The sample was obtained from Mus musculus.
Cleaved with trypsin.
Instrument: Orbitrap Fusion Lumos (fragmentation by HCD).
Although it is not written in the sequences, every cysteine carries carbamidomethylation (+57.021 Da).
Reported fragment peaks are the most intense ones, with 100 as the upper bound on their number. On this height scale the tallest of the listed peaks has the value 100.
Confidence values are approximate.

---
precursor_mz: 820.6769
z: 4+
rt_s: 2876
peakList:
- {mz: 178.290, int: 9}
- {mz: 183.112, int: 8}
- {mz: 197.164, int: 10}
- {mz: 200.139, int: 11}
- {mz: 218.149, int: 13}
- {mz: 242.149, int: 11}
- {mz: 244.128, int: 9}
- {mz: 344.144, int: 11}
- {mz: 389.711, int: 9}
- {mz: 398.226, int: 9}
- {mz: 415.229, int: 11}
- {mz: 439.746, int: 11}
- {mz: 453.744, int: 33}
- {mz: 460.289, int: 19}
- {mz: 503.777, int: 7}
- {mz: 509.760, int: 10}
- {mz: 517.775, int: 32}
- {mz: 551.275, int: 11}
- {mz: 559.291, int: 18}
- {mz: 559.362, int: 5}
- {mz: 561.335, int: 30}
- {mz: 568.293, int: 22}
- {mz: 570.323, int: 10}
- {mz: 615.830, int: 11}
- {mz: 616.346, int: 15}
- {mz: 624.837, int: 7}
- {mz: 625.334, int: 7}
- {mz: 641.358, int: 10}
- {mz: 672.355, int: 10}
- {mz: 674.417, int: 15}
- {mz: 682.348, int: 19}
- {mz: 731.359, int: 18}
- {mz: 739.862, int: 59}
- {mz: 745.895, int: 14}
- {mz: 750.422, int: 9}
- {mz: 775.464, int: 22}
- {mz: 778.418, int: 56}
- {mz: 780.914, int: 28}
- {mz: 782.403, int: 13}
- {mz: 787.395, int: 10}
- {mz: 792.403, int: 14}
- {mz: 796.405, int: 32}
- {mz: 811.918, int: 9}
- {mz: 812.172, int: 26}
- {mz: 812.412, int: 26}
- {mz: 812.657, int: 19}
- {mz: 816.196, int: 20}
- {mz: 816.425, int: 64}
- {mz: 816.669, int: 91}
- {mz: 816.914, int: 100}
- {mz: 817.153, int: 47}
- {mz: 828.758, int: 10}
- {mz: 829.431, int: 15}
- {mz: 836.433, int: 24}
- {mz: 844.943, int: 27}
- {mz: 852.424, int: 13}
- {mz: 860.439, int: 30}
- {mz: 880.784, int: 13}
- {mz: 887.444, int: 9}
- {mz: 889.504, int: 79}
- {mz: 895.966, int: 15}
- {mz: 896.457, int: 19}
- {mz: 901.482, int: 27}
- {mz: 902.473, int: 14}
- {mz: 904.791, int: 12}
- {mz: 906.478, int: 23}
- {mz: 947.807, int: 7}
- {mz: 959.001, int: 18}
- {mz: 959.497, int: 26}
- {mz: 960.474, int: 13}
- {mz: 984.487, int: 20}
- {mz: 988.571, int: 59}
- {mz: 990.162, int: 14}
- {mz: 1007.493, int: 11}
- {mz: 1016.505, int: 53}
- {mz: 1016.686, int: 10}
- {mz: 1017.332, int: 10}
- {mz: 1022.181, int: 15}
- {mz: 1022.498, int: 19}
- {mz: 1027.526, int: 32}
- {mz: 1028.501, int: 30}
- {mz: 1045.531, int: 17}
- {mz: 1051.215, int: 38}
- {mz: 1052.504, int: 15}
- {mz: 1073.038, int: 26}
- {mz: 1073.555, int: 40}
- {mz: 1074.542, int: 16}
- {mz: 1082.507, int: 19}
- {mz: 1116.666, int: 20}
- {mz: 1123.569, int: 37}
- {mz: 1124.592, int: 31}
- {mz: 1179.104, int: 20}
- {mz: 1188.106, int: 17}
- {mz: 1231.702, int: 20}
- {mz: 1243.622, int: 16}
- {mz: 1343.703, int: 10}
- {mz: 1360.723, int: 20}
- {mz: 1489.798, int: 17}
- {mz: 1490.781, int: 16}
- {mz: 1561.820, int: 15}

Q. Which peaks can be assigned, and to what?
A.
218.149: y2
460.289: y3
561.335: y4
674.417: y5
775.464: y6
889.504: y7
988.571: y8
1116.666: y9
1231.702: y10
616.346: y10^2
1360.723: y11
1489.798: y12
780.914: y13^2
844.943: y14^2
901.482: y15^2
959.001: y16^2
1016.505: y17^2
1073.038: y18^2
1123.569: y19^2
1027.526: y26^3
1051.215: y27^3
200.139: b2
570.323: b5
641.358: b6
778.418: b7
389.711: b7^2
906.478: b8
453.744: b8^2
517.775: b9^2
568.293: b10^2
624.837: b11^2
682.348: b12^2
739.862: b13^2
796.405: b14^2
860.439: b15^2
895.966: b16^2
960.474: b17^2
1082.507: b19^2
1343.703: y11-17
672.355: y11-17^2
836.433: y14-17^2
1007.493: y17-18^2
1179.104: y20-17^2
183.112: b2-17
559.291: b10-18^2
615.830: b11-18^2
731.359: b13-17^2
787.395: b14-18^2
887.444: b16-17^2
750.422: a7
816.425: p-17^4
242.149: LQ internal
244.128: DK internal
344.144: LDD internal
415.229: TK(+114.04)A internal
625.334: b11^2 13C
816.669: p-17^4 13C
816.914: p-17^4 13C2
959.497: y16^2 13C

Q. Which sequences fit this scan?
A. KALQEAHQQTLDDLQAEEDKVNTLTK(+114.04)AK
Confidence in the match: 95%

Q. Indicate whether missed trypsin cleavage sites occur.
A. Count: 2. Location: after K1 and K20.

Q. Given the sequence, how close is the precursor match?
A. Taking 820.6758 as the calculated m/z, the error equals +1.3 ppm.

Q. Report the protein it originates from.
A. Myosin-2 (Myh2, G3UW82), residues 1004 to 1031; number of other genes with the same peptide: 3.